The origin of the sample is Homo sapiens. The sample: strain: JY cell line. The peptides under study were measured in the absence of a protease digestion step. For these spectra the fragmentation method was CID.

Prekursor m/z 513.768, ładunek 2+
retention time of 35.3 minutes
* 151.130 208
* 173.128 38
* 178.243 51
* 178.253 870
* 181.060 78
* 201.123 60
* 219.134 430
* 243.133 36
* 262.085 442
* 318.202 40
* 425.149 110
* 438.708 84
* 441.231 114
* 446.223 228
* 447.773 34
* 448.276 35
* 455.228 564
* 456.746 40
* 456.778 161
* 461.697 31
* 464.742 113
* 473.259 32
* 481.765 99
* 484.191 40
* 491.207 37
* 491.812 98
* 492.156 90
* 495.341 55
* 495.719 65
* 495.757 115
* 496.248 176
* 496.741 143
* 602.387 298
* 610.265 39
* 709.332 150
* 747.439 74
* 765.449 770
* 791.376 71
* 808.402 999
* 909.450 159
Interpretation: NM(ox)YGKVVTV [99%]
Formula: C45H75N11O14S | Calculated mass: 1025.5216 Da | Protein match: Transcription elongation factor SPT5 (SUPT5H, O00267) | Location: 562-570 | Organism: Homo sapiens | Stretches of unproven order: G4-K5
Assignments:
201.123 y2-H2O
219.134 y2
262.085 b2
318.202 y3
425.149 b3
446.223 b8-H2O++
455.228 b8++
456.746 y8++
481.765 p-CH4SO++
602.387 y6
610.265 b5
709.332 b6
747.439 y7-H2O
765.449 y7
791.376 b7-NH3
808.402 b7
909.450 b8